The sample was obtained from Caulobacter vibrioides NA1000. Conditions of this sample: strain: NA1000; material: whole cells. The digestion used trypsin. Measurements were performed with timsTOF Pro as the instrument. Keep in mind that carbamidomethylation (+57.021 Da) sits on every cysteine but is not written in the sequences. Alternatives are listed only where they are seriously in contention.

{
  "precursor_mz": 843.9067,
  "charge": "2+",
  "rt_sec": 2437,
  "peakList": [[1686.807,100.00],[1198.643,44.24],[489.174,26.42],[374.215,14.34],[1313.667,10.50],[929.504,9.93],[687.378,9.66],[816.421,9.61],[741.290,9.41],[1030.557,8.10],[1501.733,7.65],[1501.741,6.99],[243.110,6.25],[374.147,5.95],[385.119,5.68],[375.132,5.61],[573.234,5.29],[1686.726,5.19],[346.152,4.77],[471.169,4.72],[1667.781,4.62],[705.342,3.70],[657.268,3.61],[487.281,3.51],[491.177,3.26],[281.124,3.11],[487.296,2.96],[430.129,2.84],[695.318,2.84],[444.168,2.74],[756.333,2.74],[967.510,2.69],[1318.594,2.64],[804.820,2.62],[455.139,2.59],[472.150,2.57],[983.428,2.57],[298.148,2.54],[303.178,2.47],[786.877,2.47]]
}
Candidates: {"NAGMDPATLEEALAAGR": "very high, 99%"}
Modified residues: none
Chemical formula: C69H115N21O26S
Theoretical neutral mass: 1685.8043 Da
Protein: DUF2336 domain-containing protein (CCNA_02720, A0A0H3CBC6)
Species: Caulobacter vibrioides
Neutral mass: 1685.799 Da
Peak identities: 243.110 -> b3+, 303.178 -> y3+, 346.152 -> a4+, 374.147 -> b4+, 374.215 -> y4+, 375.132 -> internal-AGMD, 471.169 -> b5-H2O+, 472.150 -> b5-NH3+, 487.296 -> y5+, 489.174 -> b5+, 657.268 -> b7+, 687.378 -> y7+, 741.290 -> b8-NH3+, 816.421 -> y8+, 929.504 -> y9+, 1030.557 -> y10+, 1198.643 -> y12+, 1313.667 -> y13+, 1501.733 -> y15+, 1686.807 -> p+